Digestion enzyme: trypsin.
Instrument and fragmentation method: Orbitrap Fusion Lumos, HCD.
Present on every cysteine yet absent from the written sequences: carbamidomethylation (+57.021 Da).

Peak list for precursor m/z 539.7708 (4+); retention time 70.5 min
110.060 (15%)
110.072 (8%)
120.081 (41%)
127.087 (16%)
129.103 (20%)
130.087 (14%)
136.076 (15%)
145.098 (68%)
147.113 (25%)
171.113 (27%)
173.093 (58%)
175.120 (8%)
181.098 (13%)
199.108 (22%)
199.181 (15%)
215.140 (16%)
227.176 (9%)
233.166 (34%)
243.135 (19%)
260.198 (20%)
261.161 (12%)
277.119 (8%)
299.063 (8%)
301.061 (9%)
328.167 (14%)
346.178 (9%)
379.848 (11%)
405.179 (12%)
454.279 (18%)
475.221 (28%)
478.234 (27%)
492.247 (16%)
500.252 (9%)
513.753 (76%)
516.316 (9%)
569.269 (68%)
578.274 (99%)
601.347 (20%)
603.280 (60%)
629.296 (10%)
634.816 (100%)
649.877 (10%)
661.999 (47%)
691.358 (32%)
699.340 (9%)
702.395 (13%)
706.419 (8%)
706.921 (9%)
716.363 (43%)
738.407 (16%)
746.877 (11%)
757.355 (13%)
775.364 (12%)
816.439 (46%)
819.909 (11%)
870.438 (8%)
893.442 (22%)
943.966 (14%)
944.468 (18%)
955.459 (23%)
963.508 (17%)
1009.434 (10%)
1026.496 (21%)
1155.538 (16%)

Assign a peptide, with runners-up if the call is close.
ATPTFEQLLEAGCHFGHLK (very strong)

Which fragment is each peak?
y(11)²⁺ = 634.816 | y(10)²⁺ = 578.274 | y(9)²⁺ = 513.753 | a(2) = 145.098 | y(10)-H2O²⁺ = 569.269 | internal PTFEQ = 603.280 | b(2) = 173.093 | y(17)³⁺ = 661.999 | internal PTFEQL = 716.363 | Imm-F = 120.081 | y(12)²⁺ = 691.358 | internal PTFE = 475.221 | y(8)²⁺ = 478.234 | internal TP-CO = 171.113 | y(1) = 147.113 | y(8) = 955.459 | y(15)²⁺ = 893.442 | internal TP = 199.108 | y(9) = 1026.496 | y(2) = 260.198 | y(1)-H2O = 129.103 | y(5) = 601.347 | internal LE = 243.135 | y(4) = 454.279 | y(16)²⁺ iso1 = 944.468 | y(6) = 738.407 | internal LE-CO = 215.140 | y(10) = 1155.538 | internal LL-CO = 199.181 | internal PTF-H2O = 328.167 | y(16)²⁺ = 943.966 | y(1)-NH3 = 130.087 | b(7)-H2O = 757.355 | internal TP-H2O = 181.098 | b(7) = 775.364 | internal FEQ = 405.179 | y(14)²⁺ = 819.909 | y(13)-NH3²⁺ = 746.877 | b(6)-H2O = 629.296 | b(5)-H2O = 500.252 | internal LL = 227.176 | internal PTF = 346.178 | internal FE = 277.119 | Imm-H = 110.072 | b(8)-H2O = 870.438

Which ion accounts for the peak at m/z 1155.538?
m/z 1155.538 is identified as y(10), representing the last 10 residues (EAGCHFGHLK), charge 1+.

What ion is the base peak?
The ion y(11)²⁺ gives the peak at m/z 634.816; it corresponds to the last 11 residues (LEAGCHFGHLK), charge 2+.

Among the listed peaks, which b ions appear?
b2 and b7.